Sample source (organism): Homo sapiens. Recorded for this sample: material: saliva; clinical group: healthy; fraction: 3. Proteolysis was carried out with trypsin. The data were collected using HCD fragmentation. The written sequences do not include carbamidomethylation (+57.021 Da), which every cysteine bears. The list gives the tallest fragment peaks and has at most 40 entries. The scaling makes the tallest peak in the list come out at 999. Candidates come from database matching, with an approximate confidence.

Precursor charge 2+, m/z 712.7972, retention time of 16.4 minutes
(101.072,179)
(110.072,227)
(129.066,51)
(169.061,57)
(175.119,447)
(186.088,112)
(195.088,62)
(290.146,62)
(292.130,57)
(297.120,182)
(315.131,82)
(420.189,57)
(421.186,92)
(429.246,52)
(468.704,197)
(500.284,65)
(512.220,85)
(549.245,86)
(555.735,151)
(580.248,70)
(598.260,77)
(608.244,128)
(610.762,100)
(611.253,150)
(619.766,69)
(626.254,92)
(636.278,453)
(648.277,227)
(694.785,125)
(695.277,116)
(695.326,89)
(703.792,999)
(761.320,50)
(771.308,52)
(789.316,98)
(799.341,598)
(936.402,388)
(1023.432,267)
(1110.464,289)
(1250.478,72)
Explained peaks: 175.119 is y1, 290.146 is y2, 421.186 is y3, 549.245 is y4, 636.278 is y5, 799.341 is y6, 936.402 is y7, 468.704 is y7^2, 1023.432 is y8, 512.220 is y8^2, 1110.464 is y9, 555.735 is y9^2, 619.766 is y10^2, 648.277 is y11^2, 315.131 is b3, 626.254 is b6, 789.316 is b7, 1250.478 is b11, 610.762 is y10-18^2, 611.253 is y10-17^2, 169.061 is b2-18, 297.120 is b3-18, 608.244 is b6-18, 771.308 is b7-18, 598.260 is a6, 761.320 is a7, 703.792 is precursor-18^2, 186.088 is internal GQ, 101.072 is immonium Q, 110.072 is immonium H
Call: Q[+0.9840]GQSSHYSQMDR
ID confidence: very high, 99%
PTMs: deamidation on Q1; Formula: C56H85N19O23S; Error: +0.8 ppm; Explained intensity: 89%; Bond coverage: 11 of 11; Protein match: Repetin (RPTN, Q6XPR3); Order taken from the database: none